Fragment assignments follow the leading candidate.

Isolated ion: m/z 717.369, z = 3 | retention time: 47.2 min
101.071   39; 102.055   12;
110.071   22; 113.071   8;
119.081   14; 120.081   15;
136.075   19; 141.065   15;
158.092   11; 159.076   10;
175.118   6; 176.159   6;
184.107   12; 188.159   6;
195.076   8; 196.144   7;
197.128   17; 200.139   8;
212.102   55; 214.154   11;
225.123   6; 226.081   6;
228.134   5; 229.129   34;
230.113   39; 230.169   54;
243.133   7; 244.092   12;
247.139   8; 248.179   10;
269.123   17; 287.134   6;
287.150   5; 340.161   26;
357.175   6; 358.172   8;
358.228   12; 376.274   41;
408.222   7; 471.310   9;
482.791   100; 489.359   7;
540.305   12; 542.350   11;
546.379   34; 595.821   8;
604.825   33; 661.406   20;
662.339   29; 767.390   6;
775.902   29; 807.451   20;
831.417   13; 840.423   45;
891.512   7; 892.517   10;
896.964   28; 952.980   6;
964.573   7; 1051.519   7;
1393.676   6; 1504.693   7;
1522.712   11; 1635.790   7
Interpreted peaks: {"101.071": "a2", "102.055": "immonium E", "120.081": "immonium F", "141.065": "int(GT-H2O)", "159.076": "int(GT)", "200.139": "int(NI-CO)", "212.102": "b3-H2O", "225.123": "int(IE-H2O)", "226.081": "int(EN-H2O)", "228.134": "int(NI)", "230.113": "b3", "230.169": "intact tag", "243.133": "int(IE)", "244.092": "int(EN)", "269.123": "int(GTQ-H2O)", "287.134": "int(GTQ)", "340.161": "b4-H2O", "357.175": "int(IEN)", "358.172": "b4", "376.274": "y1", "482.791": "y6^2", "489.359": "y2", "540.305": "y7^2", "546.379": "y3", "595.821": "y8-H2O^2", "604.825": "y8^2", "661.406": "y4", "662.339": "y9^2", "767.390": "y11-NH3^2", "775.902": "y11^2", "831.417": "y12-H2O^2", "840.423": "y12^2", "896.964": "y13^2", "964.573": "y6"}
Possible peptides: {"AGTQIENIDEDFRDGLK[+229.1629]": "almost certain"}
Modified residues: a TMT 6/10/11-plex tag on K17
Theoretical neutral mass: 2149.0854 Da
Intensity explained: 70%
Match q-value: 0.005
Source protein: Alpha-actinin-4 (ACTN4, O43707)
Residues: 67-83
Organism: Homo sapiens
Precursor neutral mass: 2149.085 Da

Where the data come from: The sample was obtained from Homo sapiens. The sample: strain: A549; material: cells; time: 3 days after transfection; medium: DMEM with 10% fetal calf serum; mixed conditions: siControl and siKMT9alpha knock-down, 4 replicates each. Proteolysis was carried out with trypsin. Mass spectrometer: Q Exactive. Fragmentation method: HCD.